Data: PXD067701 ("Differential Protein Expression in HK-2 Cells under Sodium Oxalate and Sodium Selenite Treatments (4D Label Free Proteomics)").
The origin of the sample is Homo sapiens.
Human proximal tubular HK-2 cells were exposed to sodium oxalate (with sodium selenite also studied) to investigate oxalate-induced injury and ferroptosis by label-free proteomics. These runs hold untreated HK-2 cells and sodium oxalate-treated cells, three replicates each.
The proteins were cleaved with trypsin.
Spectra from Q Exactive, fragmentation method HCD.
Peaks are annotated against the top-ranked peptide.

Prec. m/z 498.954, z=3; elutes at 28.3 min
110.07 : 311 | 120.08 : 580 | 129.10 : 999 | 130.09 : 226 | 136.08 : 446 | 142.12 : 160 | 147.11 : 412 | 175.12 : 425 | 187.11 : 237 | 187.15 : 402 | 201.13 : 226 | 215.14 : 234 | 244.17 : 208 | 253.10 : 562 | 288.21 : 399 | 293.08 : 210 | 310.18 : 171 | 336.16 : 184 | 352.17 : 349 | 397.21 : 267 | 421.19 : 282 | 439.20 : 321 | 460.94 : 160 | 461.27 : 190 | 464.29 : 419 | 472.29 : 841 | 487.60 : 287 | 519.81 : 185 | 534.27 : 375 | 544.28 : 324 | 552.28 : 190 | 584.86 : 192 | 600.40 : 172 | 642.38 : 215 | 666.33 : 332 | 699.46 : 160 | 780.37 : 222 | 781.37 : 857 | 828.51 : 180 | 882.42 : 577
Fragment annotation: 175.12 y1 +R | 288.21 y2 +I | 472.29 y4 +PS | 600.40 y5 +K | 699.46 y6 +V | 828.51 y7 +E | 464.29 y8++ +V | 584.86 y10++ +LQ | 642.38 y11++ +D | 460.94 y12+++ +P | 519.81 y9-NH3++ | 461.27 y12+++ 13C
Top hit: NPDLQVEVKPSIR
Conf.: 99%
Elemental formula: C65H111N19O21
Monoisotopic mass: 1493.8202 Da
Matched intensity: 26%